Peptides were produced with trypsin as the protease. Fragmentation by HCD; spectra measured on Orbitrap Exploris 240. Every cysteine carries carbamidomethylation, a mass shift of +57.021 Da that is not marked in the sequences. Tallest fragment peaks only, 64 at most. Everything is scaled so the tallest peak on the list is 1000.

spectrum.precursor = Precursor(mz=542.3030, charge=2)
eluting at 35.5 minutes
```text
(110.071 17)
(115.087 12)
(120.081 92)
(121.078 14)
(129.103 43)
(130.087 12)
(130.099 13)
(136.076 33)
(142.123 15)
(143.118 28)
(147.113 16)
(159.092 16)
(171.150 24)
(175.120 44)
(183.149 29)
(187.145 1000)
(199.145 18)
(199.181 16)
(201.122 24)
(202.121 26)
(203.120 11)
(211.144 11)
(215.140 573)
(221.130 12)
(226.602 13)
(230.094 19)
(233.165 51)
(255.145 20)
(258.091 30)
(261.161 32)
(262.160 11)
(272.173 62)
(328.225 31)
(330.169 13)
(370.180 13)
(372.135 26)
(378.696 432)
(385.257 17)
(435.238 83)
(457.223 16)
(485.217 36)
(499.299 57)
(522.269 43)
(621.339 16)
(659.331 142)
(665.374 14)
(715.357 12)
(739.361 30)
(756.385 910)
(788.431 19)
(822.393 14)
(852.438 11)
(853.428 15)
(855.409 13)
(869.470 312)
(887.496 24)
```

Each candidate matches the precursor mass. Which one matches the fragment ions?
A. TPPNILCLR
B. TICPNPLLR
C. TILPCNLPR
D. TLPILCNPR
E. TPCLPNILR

Pick C, TILPCNLPR. b and y ions matched in the spectrum: 2 for A, 4 for B, 12 for C, 7 for D and 1 for E.

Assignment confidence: very high, 99%
Peak labels: 175.120 [y1]; 183.149 [internal LP-CO]; 187.145 [a2]; 211.144 [internal LP]; 215.140 [b2]; 230.094 [internal PC-CO]; 255.145 [y2-NH3]; 258.091 [internal PC]; 272.173 [y2]; 328.225 [b3]; 330.169 [y5²⁺]; 370.180 [y6-NH3²⁺]; 372.135 [internal PCN]; 378.696 [y6²⁺]; 385.257 [y3]; 435.238 [y7²⁺]; 485.217 [internal LPCN]; 499.299 [y4]; 659.331 [y5]; 739.361 [y6-NH3]; 756.385 [y6]; 852.438 [y7-NH3]; 869.470 [y7]